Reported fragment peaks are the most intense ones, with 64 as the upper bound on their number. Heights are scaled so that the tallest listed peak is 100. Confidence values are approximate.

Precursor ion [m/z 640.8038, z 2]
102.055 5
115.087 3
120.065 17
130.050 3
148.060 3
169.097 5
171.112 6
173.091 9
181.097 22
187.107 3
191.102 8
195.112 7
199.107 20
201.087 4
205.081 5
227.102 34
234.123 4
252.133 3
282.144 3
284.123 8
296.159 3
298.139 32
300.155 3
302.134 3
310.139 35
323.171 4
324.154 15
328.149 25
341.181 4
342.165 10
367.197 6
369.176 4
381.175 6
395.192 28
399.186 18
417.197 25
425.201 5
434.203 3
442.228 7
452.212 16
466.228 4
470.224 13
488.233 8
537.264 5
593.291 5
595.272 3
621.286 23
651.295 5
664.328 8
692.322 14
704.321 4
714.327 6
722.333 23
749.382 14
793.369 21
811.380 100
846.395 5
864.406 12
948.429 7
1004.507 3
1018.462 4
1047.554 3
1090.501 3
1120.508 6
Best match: AAPTEPPEAPEAT
Assignment confidence: 99%
Close rivals: none
Molecular formula: C55H85N13O22
Theoretical neutral mass: 1279.5932 Da
Share of listed intensity explained: 79%
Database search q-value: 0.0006
Source protein: Triokinase/FMN cyclase (Tkfc, Q8VC30)
Protein's organism: Mus musculus
Order not shown by the fragments: A1-T4, P10-E11
Interpreted peaks:
y1	120.065
y2	191.102
y4	417.197
y5	488.233
y7	714.327
y8	811.380
b4	341.181
b5	470.224
b7	664.328
b8	793.369
b9	864.406
b11	1090.501
y1-H2O	102.055
y2-H2O	173.091
y3-H2O	302.134
y4-H2O	399.186
y11-H2O	1120.508
b4-H2O	323.171
b5-H2O	452.212
b9-H2O	846.395
a2	115.087
a5	442.228
internal-AP	169.097
internal-PT-CO	171.112
internal-PT-H2O	181.097
internal-PP	195.112
internal-PT	199.107
internal-EA	201.087
internal-EP	227.102
internal-PEA	298.139
internal-PTE-H2O	310.139
internal-EPP	324.154
internal-PTE	328.149
internal-APEA	369.176
internal-PPEA	395.192
internal-PTEP	425.201
internal-PEAPEA	595.272
internal-PPEAPE	621.286
internal-PTEPPE	651.295

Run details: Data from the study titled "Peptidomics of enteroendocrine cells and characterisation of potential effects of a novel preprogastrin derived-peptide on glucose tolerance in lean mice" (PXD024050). Organism of origin: Mus musculus. Protease: none. Instrument for these spectra: Q Exactive.